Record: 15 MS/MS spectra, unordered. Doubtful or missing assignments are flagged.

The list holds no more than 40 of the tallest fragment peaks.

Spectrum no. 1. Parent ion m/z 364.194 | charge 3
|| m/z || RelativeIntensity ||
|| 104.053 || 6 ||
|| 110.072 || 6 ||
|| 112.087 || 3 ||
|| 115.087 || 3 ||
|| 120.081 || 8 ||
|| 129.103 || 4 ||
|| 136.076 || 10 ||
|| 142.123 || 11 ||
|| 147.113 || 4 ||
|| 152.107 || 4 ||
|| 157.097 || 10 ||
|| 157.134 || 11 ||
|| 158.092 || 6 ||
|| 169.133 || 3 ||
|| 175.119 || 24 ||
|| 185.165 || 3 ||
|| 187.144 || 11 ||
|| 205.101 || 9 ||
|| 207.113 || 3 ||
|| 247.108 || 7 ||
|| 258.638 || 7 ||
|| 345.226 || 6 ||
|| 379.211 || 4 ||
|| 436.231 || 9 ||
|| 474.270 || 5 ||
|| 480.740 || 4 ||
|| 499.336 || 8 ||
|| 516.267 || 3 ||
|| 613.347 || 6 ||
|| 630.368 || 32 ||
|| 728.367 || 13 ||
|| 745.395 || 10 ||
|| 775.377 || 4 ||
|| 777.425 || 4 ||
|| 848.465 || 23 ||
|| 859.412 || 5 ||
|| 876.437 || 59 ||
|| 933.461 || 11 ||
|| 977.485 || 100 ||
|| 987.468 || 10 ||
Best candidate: LTMDREGIR
Confidence: high
Theoretical neutral mass: 1089.5601 Da; Source protein: Formate-dependent phosphoribosylglycinamide formyltransferase (purT, P39771); Order not shown by the fragments: G7-I8
Peak assignments:
| m/z | ion |
|---|---|
| 104.05 | immonium M |
| 112.09 | immonium R-17 |
| 158.09 | y1-17 |
| 175.12 | y1 |
| 187.14 | a2 |
| 345.23 | y3 |
| 474.27 | y4 |
| 613.35 | y5-17 |
| 630.37 | y5 |
| 728.37 | y6-17 |
| 745.40 | y6 |
| 859.41 | y7-17 |
| 876.44 | y7 |
| 977.49 | y8 |

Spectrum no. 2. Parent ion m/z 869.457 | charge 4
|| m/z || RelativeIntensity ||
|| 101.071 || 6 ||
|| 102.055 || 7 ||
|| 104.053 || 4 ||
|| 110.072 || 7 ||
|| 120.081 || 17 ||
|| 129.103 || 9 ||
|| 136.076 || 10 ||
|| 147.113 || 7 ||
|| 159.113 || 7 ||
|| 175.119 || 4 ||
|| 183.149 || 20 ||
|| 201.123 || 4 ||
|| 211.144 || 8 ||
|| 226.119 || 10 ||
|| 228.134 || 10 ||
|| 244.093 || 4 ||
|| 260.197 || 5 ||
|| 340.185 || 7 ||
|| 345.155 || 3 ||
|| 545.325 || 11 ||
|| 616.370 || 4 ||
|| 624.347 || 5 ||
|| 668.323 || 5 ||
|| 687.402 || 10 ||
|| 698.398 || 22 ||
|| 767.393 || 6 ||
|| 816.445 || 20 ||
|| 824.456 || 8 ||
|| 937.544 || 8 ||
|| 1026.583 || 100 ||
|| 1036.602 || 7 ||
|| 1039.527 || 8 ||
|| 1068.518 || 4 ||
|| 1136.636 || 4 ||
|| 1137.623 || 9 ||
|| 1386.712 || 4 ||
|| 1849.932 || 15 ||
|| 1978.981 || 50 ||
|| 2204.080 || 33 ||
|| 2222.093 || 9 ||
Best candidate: AAIRPDTVLVSMMHVNNEVGSVQPIEAAGEVLK
Confidence: fairly high
Theoretical neutral mass: 3473.8011 Da; Source protein: Putative cysteine desulfurase IscS 2 (iscS2, O34874); Order not shown by the fragments: A1-D6, T7-V8, S11-N17, G20-S21, V22-Q23, P24-I25, G29-V31
Peak assignments:
| m/z | ion |
|---|---|
| 101.07 | immonium Q |
| 102.06 | immonium E |
| 104.05 | immonium M |
| 110.07 | immonium H |
| 129.10 | y1-18 |
| 147.11 | y1 |
| 183.15 | PI-28 internal |
| 201.12 | TV internal |
| 211.14 | PI internal |
| 226.12 | QP internal |
| 228.13 | VQ internal |
| 244.09 | NE internal |
| 260.20 | y2 |
| 340.19 | PIE internal |
| 545.33 | y5 |
| 616.37 | y6 |
| 624.35 | b6 |
| 687.40 | y7 |
| 816.45 | y8 |
| 824.46 | b8 |
| 937.54 | b9 |
| 1026.58 | y10 |
| 1036.60 | b10 |
| 1039.53 | b19^2+ |
| 1136.64 | y11-18 |
| 1137.62 | y11-17 |
| 1849.93 | b17 |
| 1978.98 | b18 |
| 2204.08 | b21-18 |
| 2222.09 | b21 |

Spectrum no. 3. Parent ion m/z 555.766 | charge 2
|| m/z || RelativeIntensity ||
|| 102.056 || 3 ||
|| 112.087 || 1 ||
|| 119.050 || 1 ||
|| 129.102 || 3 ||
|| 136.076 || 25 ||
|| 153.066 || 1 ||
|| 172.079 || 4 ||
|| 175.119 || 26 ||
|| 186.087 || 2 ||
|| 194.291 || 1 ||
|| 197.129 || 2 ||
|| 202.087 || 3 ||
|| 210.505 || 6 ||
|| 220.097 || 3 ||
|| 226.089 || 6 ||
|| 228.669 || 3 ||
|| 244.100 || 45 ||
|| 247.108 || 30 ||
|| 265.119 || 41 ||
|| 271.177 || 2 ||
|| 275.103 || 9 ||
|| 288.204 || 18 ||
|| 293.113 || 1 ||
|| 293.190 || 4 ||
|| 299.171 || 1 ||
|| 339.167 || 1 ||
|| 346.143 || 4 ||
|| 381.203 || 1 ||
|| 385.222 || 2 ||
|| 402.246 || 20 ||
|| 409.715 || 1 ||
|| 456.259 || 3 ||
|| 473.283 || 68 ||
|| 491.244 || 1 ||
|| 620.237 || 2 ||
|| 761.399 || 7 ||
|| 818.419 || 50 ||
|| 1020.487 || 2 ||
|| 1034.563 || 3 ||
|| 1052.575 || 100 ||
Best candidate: YENELC[+71.0371]LR
Confidence: fairly high
Peak assignments:
| m/z | ion |
|---|---|
| 102.06 | immonium E |
| 112.09 | immonium R-17 |
| 136.08 | immonium Y |
| 175.12 | y1 |
| 265.12 | a2 |
| 271.18 | y2-17 |
| 275.10 | b2-18 |
| 288.20 | y2 |
| 293.11 | b2 |
| 409.72 | y6^2+ |
| 818.42 | y6 |

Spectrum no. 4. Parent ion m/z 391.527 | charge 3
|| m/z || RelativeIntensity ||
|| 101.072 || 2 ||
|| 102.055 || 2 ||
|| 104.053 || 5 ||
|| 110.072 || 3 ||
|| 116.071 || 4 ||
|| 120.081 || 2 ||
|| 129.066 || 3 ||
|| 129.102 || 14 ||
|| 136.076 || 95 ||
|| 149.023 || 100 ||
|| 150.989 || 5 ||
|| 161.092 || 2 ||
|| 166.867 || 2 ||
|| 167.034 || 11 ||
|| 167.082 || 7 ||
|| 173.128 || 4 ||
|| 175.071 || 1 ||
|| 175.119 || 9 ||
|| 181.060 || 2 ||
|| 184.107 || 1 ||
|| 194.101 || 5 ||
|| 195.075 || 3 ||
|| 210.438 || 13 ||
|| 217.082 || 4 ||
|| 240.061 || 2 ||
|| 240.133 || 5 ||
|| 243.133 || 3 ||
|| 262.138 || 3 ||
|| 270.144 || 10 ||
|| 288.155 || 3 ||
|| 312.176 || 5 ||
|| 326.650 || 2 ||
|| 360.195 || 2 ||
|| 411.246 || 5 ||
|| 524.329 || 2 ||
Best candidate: QMNQM[Oxidation]IVHR
Confidence: medium
Next best: QM[Oxidation]NQMIVHR [very low]
Source protein: Asparagine synthetase [glutamine-hydrolyzing] 1 (asnB, P54420)
Peak assignments (first sequence):
| m/z | ion |
|---|---|
| 101.07 | a1 |
| 104.05 | immonium M |
| 110.07 | immonium H |
| 175.12 | y1 |
| 312.18 | y2 |
| 411.25 | y3 |
| 524.33 | y4 |

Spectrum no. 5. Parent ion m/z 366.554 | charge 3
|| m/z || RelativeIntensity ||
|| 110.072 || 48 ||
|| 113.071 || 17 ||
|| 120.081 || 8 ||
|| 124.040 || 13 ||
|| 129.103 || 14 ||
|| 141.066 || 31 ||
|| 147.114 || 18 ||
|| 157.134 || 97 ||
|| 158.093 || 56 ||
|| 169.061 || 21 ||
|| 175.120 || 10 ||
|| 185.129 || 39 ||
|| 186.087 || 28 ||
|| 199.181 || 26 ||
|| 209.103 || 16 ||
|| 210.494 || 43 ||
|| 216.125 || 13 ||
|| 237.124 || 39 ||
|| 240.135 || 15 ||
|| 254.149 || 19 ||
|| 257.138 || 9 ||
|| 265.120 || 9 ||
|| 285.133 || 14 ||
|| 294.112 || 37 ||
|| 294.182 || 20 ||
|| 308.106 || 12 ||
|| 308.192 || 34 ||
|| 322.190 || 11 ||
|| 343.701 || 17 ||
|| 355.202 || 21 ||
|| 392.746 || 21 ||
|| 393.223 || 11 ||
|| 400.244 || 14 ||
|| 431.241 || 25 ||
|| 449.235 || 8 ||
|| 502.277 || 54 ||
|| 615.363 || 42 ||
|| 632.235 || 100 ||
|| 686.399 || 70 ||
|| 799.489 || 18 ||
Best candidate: NAILALAHFK
Confidence: high
Theoretical neutral mass: 1096.6393 Da; Source protein: Epoxyqueuosine reductase (queG, P97030); Order not shown by the fragments: N1-A2
Peak assignments:
| m/z | ion |
|---|---|
| 110.07 | immonium H |
| 120.08 | immonium F |
| 129.10 | y1-18 |
| 147.11 | y1 |
| 157.13 | AI-28 internal |
| 158.09 | a2 |
| 169.06 | b2-17 |
| 185.13 | AI internal |
| 186.09 | b2 |
| 209.10 | AH internal |
| 216.13 | y3^2+ |
| 257.14 | HF-28 internal |
| 285.13 | HF internal |
| 294.18 | y2 |
| 322.19 | LAH internal |
| 343.70 | y6^2+ |
| 393.22 | ALAH internal |
| 400.24 | y7^2+ |
| 431.24 | y3 |
| 502.28 | y4 |
| 615.36 | y5 |
| 686.40 | y6 |
| 799.49 | y7 |

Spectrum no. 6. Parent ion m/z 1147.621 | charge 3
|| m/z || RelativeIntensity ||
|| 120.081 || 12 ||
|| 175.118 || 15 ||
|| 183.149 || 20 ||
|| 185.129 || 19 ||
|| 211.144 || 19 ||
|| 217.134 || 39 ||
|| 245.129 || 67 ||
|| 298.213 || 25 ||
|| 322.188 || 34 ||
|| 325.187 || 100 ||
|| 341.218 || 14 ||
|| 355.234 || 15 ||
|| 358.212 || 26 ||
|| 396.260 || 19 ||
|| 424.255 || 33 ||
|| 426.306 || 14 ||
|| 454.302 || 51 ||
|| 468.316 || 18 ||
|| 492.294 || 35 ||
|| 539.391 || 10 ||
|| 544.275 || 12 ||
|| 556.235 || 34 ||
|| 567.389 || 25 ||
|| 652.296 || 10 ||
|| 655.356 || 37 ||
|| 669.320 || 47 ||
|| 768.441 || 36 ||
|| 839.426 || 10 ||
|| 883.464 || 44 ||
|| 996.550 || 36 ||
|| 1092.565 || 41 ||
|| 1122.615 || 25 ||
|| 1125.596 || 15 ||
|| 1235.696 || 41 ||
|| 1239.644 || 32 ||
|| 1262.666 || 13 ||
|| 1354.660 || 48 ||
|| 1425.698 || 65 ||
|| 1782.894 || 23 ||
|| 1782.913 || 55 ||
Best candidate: LAIVGLPSQNEIPLNVPFIADNEIDIYGIFR
Confidence: high
Theoretical neutral mass: 3439.8391 Da; Source protein: Sorbitol dehydrogenase (gutB, Q06004); Order not shown by the fragments: L1-A2, V4-G5, P7-E11, P13-V16, P17-I19, G28-I29
Peak assignments:
| m/z | ion |
|---|---|
| 120.08 | immonium F |
| 175.12 | y1 |
| 183.15 | LP-28 internal |
| 185.13 | b2 |
| 211.14 | LP internal |
| 217.13 | PF-28 internal |
| 245.13 | PF internal |
| 298.21 | b3 |
| 322.19 | y2 |
| 325.19 | PLN internal |
| 341.22 | AIVG internal |
| 358.21 | PFI internal |
| 424.26 | PLNV internal |
| 426.31 | a5 |
| 454.30 | b5 |
| 492.29 | y4 |
| 539.39 | a6 |
| 544.28 | PFIAD internal |
| 556.24 | PSQNE internal |
| 567.39 | b6 |
| 655.36 | y5 |
| 669.32 | y11-17^2+ |
| 768.44 | y6 |
| 883.46 | y7 |
| 996.55 | y8 |
| 1122.62 | b11 |
| 1125.60 | y9 |
| 1235.70 | b12 |
| 1239.64 | y10 |
| 1354.66 | y11 |
| 1425.70 | y12 |
| 1782.91 | y15 |

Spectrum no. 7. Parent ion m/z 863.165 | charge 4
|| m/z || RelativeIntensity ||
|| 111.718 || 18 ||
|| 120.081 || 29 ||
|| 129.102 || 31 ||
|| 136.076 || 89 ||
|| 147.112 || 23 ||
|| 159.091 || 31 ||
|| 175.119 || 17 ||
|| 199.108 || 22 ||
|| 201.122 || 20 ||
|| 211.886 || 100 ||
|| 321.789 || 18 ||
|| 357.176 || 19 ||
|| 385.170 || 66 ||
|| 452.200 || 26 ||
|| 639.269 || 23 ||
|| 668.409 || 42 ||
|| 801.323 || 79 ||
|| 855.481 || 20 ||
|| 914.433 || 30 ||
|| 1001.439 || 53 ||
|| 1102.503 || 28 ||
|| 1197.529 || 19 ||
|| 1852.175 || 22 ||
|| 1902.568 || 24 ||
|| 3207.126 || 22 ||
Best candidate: IKNQIAPGTEGGFTTYWPTGEVTSIYDAC[+71.0371]MK
Confidence: low
Peak assignments:
| m/z | ion |
|---|---|
| 120.08 | immonium F |
| 129.10 | y1-18 |
| 136.08 | immonium Y |
| 147.11 | y1 |
| 159.09 | immonium W |
| 199.11 | PT internal |
| 201.12 | VT internal |
| 385.17 | PGTE internal |
| 452.20 | y3 |
| 668.41 | b6 |
| 801.32 | y6 |
| 1001.44 | y8 |
| 1102.50 | y9 |

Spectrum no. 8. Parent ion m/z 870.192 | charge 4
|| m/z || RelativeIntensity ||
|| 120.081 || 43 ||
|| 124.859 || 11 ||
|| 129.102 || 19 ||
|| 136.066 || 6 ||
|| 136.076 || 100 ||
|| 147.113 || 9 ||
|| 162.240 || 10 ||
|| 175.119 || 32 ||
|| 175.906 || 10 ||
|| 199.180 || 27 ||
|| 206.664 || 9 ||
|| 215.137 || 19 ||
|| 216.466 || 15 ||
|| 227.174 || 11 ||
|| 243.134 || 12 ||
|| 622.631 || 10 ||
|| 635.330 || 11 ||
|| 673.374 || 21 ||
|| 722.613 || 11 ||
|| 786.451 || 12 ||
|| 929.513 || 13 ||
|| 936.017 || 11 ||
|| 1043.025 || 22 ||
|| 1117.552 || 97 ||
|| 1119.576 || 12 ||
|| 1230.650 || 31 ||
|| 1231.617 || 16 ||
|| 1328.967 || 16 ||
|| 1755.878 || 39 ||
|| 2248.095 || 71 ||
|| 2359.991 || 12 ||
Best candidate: GRNVFVLSDEIYSELTYDRPHYSIATYLR
Confidence: fairly high
Theoretical neutral mass: 3476.7365 Da; Source protein: Probable N-acetyl-LL-diaminopimelate aminotransferase (dapX, P16524); Order not shown by the fragments: G1-V6, S8-E10, S13-L15, T16-L28
Peak assignments:
| m/z | ion |
|---|---|
| 120.08 | immonium F |
| 136.08 | immonium Y |
| 175.12 | y1 |
| 215.14 | LT internal |
| 243.13 | EI internal |
| 673.37 | b6 |
| 786.45 | b7 |
| 1043.03 | y17^2+ |
| 1117.55 | b10 |
| 1230.65 | b11 |
| 1755.88 | y14 |
| 2248.10 | y18 |

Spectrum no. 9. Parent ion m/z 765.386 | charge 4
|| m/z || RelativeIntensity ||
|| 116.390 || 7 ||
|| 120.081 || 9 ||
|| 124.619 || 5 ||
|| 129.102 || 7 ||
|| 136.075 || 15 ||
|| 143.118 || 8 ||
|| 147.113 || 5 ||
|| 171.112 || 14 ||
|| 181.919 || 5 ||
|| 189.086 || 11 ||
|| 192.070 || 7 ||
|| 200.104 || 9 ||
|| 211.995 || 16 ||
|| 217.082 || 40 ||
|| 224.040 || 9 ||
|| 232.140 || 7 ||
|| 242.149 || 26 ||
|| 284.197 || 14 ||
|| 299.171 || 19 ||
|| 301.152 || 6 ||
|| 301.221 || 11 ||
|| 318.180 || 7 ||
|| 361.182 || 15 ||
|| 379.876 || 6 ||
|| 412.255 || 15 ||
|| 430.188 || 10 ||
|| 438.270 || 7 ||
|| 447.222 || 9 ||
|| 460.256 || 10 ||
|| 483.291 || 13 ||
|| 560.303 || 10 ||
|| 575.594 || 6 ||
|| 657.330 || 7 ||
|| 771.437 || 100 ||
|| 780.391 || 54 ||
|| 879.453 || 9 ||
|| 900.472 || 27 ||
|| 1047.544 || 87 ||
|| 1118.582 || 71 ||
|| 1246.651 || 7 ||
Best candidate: SELPSGQSLSPETEKPNALDVVGYIENGK
Confidence: fairly high
Theoretical neutral mass: 3057.5142 Da; Source protein: Surfactin synthase subunit 1 (srfAA, P27206); Order not shown by the fragments: S1-E2, L3-V21, G23-Y24, N27-G28
Peak assignments:
| m/z | ion |
|---|---|
| 129.10 | y1-18 |
| 136.08 | immonium Y |
| 147.11 | y1 |
| 189.09 | a2 |
| 217.08 | b2 |
| 299.17 | NAL internal |
| 301.15 | y3-17 |
| 318.18 | y3 |
| 430.19 | y4-17 |
| 447.22 | y4 |
| 560.30 | y5 |
| 780.39 | y7 |
| 879.45 | y8 |

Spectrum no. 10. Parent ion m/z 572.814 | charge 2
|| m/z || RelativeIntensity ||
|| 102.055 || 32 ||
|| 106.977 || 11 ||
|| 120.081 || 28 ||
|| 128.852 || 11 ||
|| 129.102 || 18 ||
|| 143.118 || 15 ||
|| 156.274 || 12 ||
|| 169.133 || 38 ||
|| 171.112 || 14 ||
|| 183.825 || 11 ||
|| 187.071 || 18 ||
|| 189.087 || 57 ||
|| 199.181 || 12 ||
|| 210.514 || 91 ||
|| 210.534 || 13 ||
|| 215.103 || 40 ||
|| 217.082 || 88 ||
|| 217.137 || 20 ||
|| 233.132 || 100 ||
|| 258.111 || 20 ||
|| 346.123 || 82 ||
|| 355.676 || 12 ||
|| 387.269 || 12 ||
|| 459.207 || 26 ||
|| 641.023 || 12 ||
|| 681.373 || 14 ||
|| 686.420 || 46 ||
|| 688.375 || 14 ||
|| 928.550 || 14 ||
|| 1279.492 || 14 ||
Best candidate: SEELIGEVLR
Confidence: fairly high
Theoretical neutral mass: 1143.6136 Da; Source protein: Aldo-keto reductase IolS (iolS, P46336); Order not shown by the fragments: S1-E2, I5-E7, V8-R10
Peak assignments:
| m/z | ion |
|---|---|
| 102.06 | immonium E |
| 189.09 | a2 |
| 217.08 | b2 |
| 346.12 | b3 |
| 387.27 | y3 |
| 459.21 | b4 |
| 686.42 | y6 |
| 928.55 | y8 |

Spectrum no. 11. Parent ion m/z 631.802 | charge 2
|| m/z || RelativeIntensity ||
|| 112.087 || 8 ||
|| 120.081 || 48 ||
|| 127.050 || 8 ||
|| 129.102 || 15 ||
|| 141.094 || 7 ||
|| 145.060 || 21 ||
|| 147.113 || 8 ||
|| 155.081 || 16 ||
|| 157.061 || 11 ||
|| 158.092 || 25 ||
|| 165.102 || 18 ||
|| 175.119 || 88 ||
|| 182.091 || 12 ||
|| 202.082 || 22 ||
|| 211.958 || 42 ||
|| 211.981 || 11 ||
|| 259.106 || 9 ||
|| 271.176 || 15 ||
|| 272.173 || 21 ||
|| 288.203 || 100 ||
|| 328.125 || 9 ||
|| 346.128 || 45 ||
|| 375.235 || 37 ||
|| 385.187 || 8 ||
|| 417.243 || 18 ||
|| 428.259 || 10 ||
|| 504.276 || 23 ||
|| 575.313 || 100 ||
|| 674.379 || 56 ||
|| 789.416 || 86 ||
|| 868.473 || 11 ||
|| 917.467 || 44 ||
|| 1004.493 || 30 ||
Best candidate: GSNSQDVAESIR
Confidence: high
Theoretical neutral mass: 1261.5899 Da; Source protein: Alanine--anticapsin ligase (bacD, P39641); Order not shown by the fragments: G1-S2
Peak assignments:
| m/z | ion |
|---|---|
| 112.09 | immonium R-17 |
| 127.05 | b2-18 |
| 145.06 | b2 |
| 158.09 | y1-17 |
| 175.12 | y1 |
| 202.08 | SN internal |
| 259.11 | b3 |
| 271.18 | y2-17 |
| 288.20 | y2 |
| 328.13 | b4-18 |
| 375.24 | y3 |
| 504.28 | y4 |
| 575.31 | y5 |
| 674.38 | y6 |
| 789.42 | y7 |
| 917.47 | y8 |
| 1004.49 | y9 |

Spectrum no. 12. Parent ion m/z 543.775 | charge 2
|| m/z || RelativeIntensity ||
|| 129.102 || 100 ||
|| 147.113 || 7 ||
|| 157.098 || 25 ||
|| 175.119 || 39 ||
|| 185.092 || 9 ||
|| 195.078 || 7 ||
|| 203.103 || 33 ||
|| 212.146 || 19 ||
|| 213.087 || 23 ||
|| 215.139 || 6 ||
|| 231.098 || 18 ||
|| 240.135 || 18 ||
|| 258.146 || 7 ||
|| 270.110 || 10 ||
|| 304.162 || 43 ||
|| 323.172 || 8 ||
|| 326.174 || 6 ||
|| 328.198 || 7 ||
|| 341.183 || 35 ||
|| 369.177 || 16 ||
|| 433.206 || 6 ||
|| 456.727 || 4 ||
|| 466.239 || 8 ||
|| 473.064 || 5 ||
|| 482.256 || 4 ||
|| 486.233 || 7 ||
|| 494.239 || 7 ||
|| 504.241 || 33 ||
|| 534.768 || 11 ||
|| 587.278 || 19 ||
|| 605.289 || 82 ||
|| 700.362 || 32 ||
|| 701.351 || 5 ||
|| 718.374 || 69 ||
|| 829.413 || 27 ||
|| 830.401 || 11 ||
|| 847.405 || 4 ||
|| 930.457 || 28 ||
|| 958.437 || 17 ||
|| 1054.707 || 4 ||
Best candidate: KEEHDTLSK
Confidence: high
Theoretical neutral mass: 1085.5353 Da; Source protein: Uncharacterized HTH-type transcriptional regulator YwaE (ywaE, P25150); Order not shown by the fragments: H4-S8
Peak assignments:
| m/z | ion |
|---|---|
| 129.10 | y1-18 |
| 147.11 | y1 |
| 240.14 | b2-18 |
| 258.15 | b2 |
| 369.18 | b3-18 |
| 534.77 | precursor-18^2+ |
| 700.36 | y6 |
| 829.41 | y7 |
| 958.44 | y8 |

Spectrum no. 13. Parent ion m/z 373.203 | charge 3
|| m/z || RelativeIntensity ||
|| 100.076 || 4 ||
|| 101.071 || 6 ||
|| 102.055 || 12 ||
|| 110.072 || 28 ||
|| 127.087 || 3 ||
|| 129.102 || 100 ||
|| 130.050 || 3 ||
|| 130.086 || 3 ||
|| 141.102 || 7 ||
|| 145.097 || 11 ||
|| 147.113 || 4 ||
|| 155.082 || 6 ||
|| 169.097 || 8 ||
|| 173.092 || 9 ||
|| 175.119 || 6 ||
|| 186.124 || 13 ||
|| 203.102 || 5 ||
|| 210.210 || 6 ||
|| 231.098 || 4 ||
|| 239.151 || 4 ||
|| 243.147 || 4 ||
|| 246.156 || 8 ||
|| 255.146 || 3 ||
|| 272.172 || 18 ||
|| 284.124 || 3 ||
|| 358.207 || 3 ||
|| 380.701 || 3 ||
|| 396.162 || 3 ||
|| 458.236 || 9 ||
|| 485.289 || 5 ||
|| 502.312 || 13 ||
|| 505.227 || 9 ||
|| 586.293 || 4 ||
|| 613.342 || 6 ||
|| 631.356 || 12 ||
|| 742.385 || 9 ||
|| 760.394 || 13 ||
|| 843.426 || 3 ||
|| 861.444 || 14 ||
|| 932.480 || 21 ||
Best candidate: GKATEEQARK
Confidence: high
Theoretical neutral mass: 1116.5887 Da; Source protein: Phosphate acetyltransferase (pta, P39646); Order not shown by the fragments: G1-K2, Q7-R9
Peak assignments:
| m/z | ion |
|---|---|
| 101.07 | immonium Q |
| 102.06 | immonium E |
| 129.10 | y1-18 |
| 130.09 | y1-17 |
| 147.11 | y1 |
| 169.10 | b2-17 |
| 186.12 | b2 |
| 239.15 | b3-18 |
| 243.15 | y4-17^2+ |
| 358.21 | b4 |
| 380.70 | y6^2+ |
| 458.24 | y8-17^2+ |
| 485.29 | y4-17 |
| 502.31 | y4 |
| 613.34 | y5-18 |
| 631.36 | y5 |
| 742.39 | y6-18 |
| 760.39 | y6 |
| 843.43 | y7-18 |
| 861.44 | y7 |
| 932.48 | y8 |

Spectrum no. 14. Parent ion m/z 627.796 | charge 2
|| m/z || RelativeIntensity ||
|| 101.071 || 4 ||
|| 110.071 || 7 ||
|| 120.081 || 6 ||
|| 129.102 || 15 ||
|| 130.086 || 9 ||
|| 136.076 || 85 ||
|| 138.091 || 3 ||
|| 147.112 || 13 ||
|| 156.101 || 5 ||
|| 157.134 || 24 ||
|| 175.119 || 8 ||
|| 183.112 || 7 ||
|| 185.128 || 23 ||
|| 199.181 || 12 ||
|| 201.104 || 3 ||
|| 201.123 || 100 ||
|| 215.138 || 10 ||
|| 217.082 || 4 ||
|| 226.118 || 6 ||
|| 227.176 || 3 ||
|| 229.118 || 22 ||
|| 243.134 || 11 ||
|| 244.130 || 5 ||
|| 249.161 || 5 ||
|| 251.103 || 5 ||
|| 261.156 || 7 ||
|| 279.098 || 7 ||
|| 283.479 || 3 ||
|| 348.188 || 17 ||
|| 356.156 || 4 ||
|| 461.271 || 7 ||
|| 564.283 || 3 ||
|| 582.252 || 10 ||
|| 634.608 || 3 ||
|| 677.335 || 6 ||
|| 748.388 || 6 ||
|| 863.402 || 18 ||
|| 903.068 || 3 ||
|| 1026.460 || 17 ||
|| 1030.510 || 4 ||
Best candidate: DLYDASEISNK
Confidence: high
Theoretical neutral mass: 1253.5776 Da; Source protein: Dihydrofolate synthase/folylpolyglutamate synthase (folC, Q05865); Order not shown by the fragments: D1-L2, S6-E7
Peak assignments:
| m/z | ion |
|---|---|
| 129.10 | y1-18 |
| 130.09 | y1-17 |
| 136.08 | immonium Y |
| 147.11 | y1 |
| 201.12 | a2 |
| 215.14 | EI-28 internal |
| 217.08 | SE internal |
| 229.12 | b2 |
| 243.13 | EI internal |
| 244.13 | y2-17 |
| 251.10 | YD-28 internal |
| 261.16 | y2 |
| 279.10 | YD internal |
| 348.19 | y3 |
| 461.27 | y4 |
| 677.34 | y6 |
| 748.39 | y7 |
| 863.40 | y8 |
| 1026.46 | y9 |

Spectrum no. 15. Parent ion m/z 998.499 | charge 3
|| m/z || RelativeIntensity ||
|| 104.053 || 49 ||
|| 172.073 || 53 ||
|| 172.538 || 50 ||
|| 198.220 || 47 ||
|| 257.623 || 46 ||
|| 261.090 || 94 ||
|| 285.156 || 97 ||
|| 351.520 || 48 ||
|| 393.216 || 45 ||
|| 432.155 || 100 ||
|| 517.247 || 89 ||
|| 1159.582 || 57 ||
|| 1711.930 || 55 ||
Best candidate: MENGIVDLPATLAEALEEFKSNEVM[Oxidation]VK
Confidence: low
Peak assignments:
| m/z | ion |
|---|---|
| 104.05 | immonium M |
| 261.09 | b2 |
| 285.16 | NGI internal |
| 393.22 | y3 |
| 432.16 | b4 |

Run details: The sample was taken from Bacillus subtilis subsp. subtilis str. 168. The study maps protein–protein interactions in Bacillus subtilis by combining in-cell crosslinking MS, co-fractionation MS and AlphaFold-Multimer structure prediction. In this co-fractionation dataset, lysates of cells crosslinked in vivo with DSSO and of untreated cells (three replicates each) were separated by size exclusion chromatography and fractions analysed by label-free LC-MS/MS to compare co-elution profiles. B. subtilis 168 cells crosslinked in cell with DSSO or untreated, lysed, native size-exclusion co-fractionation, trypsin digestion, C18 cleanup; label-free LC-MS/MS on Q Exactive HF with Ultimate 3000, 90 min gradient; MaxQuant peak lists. Proteolytic enzyme: trypsin.